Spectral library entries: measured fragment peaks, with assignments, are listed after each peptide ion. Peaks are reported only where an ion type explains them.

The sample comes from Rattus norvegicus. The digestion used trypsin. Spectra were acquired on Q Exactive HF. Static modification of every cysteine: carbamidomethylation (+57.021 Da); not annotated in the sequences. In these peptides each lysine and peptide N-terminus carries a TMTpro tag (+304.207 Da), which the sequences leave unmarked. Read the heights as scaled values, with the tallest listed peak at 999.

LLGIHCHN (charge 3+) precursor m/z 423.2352
110.071 999 imm H
116.034 13 y1-NH3
252.109 40 y2-H2O
253.093 41 y2-NH3
270.102 111 HC-CO internal
270.120 262 y2
298.097 466 HC internal
305.214 355 cleaved tag
308.172 75 GIH internal
390.303 295 a1
412.139 38 y3-H2O
413.124 85 y3-NH3
418.298 960 b1
430.150 219 y3
435.155 38 HCH internal
468.202 66 GIHC internal
503.387 26 a2
531.382 235 b2
549.199 40 y4-H2O
550.182 149 y4-NH3
567.209 350 y4
588.404 719 b3
663.268 20 y5-NH3
673.493 99 a4
680.293 47 y5
701.488 264 b4
720.289 38 y6-NH3
737.315 113 y6
810.551 15 a5
833.373 21 y7-NH3
838.546 95 b5
850.398 85 y7
1267.692 28 precursor
Reliability: 99%